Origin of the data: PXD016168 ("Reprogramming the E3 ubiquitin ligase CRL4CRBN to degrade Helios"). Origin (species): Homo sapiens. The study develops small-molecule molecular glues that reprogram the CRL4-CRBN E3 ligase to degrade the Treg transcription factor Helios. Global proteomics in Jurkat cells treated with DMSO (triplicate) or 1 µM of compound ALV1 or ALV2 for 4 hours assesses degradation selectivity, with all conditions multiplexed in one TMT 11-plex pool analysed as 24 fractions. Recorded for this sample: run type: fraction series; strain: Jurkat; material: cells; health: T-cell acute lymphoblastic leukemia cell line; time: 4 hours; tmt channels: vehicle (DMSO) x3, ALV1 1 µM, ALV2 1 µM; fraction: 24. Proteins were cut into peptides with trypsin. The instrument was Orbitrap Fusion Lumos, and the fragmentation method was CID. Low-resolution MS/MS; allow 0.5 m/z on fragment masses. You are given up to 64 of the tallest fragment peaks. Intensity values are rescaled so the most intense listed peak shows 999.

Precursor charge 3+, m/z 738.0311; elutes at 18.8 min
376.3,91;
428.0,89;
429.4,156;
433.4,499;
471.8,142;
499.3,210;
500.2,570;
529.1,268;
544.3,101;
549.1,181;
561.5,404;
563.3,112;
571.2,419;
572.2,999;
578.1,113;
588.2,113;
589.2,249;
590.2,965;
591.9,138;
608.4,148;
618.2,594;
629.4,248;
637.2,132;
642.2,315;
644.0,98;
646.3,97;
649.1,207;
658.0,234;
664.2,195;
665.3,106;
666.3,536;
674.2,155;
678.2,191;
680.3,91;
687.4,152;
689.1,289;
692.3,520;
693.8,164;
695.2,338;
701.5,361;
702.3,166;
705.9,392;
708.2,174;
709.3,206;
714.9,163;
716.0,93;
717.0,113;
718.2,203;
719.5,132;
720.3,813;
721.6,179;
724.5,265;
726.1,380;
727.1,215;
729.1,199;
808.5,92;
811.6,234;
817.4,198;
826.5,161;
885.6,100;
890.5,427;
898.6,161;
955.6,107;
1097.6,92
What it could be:
* (+229.16)-PGSHGGYGGGSGGGSSYQGK(+229.16) 0.99
PTMs: a TMT 6/10/11-plex tag on the N-terminus and a TMT 6/10/11-plex tag on K20; Molecular formula: C88[13C]8H144N26[15N]2O32; Precursor mass error: +0.2 ppm; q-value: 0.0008; Protein: Interleukin enhancer-binding factor 3 (ILF3, Q12906); Organism: Homo sapiens; Specificity: one end was not made by the enzyme; Stretches of unproven order: P1-H4, G5-Y7
Fragment annotation: {"y1": 376.3, "y2": 433.4, "b8²⁺": 471.8, "b10²⁺": 529.1, "y3": 561.5, "b11²⁺": 572.2, "b4": 608.4, "b13²⁺ or y19³⁺": 629.4, "b14²⁺": 658.0, "b15²⁺": 701.5, "y4": 724.5, "y5": 811.6, "b17²⁺": 826.5, "b7": 885.6, "b18²⁺": 890.5, "y6": 898.6, "y7": 955.6}